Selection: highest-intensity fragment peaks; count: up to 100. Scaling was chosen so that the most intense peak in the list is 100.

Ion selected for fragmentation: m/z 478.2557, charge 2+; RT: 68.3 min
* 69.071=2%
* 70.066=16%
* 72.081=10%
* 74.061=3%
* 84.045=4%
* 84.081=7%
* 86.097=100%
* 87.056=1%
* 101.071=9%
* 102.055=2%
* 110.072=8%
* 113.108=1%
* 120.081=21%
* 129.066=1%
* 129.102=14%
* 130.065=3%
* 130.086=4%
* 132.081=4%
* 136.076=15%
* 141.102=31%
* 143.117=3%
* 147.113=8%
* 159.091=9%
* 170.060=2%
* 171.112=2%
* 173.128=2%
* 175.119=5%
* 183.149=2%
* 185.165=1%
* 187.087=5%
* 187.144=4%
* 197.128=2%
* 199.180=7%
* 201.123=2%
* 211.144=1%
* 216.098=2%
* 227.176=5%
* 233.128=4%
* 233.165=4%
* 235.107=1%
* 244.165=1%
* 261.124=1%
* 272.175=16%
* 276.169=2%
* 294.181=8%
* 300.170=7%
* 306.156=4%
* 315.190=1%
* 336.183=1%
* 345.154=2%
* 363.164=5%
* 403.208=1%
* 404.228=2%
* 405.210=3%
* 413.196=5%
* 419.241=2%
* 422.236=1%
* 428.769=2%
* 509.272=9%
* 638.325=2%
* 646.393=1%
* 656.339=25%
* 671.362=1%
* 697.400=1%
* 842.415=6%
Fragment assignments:
Q-NH3 immonium	84.045
K-NH3 immonium	84.081
L/I immonium	86.097
Q immonium	101.071
F immonium	120.081
y(1)-H2O	129.102
y(1)-NH3	130.086
y(1)	147.113
W immonium	159.091
SQ internal	216.098
FS internal	235.107
a(2)	272.175
y(2)-H2O	276.169
y(2)	294.181
b(2)	300.170
FSQ-H2O internal	345.154
FSQ internal	363.164
y(3)-H2O	404.228
y(3)-NH3	405.210
y(6)-NH3++	413.196
a(3)	419.241
y(3)	422.236
y(4)	509.272
y(5)-H2O	638.325
y(5)	656.339
y(6)	842.415
Proposed peptides: {"IWFSQFK": "confident"}
Modified residues: none | Elemental formula: C49H66N10O10 | Theoretical neutral mass: 954.4963 Da | Bond coverage: 6 of 6 | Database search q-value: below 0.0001 | Protein match: EndoU domain-containing protein (100123127, A0A7M7TAS4) | Species: Nasonia vitripennis | Precursor neutral mass: 954.497 Da

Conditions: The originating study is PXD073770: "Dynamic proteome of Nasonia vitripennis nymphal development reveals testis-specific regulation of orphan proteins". The biological source of the sample is Nasonia vitripennis. The protein sample was treated with trypsin for digestion. Which instrument? Q Exactive HF.